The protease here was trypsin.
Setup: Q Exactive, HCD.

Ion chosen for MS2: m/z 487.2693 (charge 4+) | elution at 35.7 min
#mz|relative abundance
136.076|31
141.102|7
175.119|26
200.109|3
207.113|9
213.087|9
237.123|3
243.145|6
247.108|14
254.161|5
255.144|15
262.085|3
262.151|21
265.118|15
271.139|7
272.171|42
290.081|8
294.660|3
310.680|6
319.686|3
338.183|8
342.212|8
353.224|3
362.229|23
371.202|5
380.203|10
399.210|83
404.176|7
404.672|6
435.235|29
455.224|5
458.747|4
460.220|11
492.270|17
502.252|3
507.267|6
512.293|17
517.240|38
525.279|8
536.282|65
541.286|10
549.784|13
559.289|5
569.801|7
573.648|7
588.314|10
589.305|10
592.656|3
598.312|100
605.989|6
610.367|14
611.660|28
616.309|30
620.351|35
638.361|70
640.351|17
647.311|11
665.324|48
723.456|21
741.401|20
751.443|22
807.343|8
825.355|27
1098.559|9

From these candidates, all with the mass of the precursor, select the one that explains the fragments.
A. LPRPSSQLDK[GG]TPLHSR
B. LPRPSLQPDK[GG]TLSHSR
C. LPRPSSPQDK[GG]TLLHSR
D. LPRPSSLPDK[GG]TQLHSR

Option D. In terms of matched b and y ions, the counts are 8 for A, 5 for B, 8 for C and 16 for D.

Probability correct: 99%
Peaks accounted for: 175.119 (y1), 200.109 (y3^2+), 213.087 (internal PD), 254.161 (internal PR), 262.151 (y2), 310.680 (b6-18^2+), 319.686 (b6^2+), 338.183 (internal LHS), 371.202 (y6^2+), 399.210 (y3), 455.224 (internal PDK[GG]), 492.270 (y7^2+), 512.293 (y4), 525.279 (internal PRPSS), 549.784 (y8^2+), 589.305 (y9-18^2+), 598.312 (y9^2+), 610.367 (a6), 611.660 (y15^3+), 620.351 (b6-18), 638.361 (b6), 640.351 (y5), 741.401 (y6), 751.443 (b7), 1098.559 (y8)